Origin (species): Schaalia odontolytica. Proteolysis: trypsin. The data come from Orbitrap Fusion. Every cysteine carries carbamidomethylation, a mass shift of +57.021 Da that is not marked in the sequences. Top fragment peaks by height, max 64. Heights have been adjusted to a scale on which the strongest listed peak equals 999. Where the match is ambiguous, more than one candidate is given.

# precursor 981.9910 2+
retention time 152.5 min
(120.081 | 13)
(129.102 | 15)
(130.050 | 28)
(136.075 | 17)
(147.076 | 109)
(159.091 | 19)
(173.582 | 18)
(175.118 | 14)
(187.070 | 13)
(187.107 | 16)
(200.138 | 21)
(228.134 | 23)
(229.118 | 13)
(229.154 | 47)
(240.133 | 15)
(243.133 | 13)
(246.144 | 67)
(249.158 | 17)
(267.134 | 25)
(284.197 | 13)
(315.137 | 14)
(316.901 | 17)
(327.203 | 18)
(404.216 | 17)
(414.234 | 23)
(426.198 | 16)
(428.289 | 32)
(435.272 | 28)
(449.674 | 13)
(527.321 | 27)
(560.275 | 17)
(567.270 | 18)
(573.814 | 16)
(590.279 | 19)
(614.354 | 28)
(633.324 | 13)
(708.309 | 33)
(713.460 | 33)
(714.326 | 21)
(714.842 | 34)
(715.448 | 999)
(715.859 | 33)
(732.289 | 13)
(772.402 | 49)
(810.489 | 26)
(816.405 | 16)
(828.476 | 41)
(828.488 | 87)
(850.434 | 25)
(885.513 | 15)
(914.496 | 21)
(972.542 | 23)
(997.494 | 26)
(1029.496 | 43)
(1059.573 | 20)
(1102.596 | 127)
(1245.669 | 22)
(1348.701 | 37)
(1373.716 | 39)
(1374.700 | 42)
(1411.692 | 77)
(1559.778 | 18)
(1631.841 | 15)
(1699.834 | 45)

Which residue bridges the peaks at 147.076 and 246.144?
Gap of 99.068 observed, consistent with residue mass 99.068 for valine (V).

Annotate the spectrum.
147.076 y1 | 246.144 y2 | 404.216 y4 | 590.279 y6 | 414.234 b4 | 527.321 b5 | 614.354 b6 | 828.488 b8 | 885.513 b9 | 972.542 b10 | 1059.573 b11 | 1245.669 b12 | 1373.716 b13 | 1559.778 b15 | 130.050 y1-NH3 | 228.134 y2-H2O | 229.118 y2-NH3 | 1699.834 b17-H2O | 850.434 b17-H2O^2 | 159.091 Imm-W

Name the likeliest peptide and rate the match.
LKGDLSTIGSSWQGEASVQ [0.99]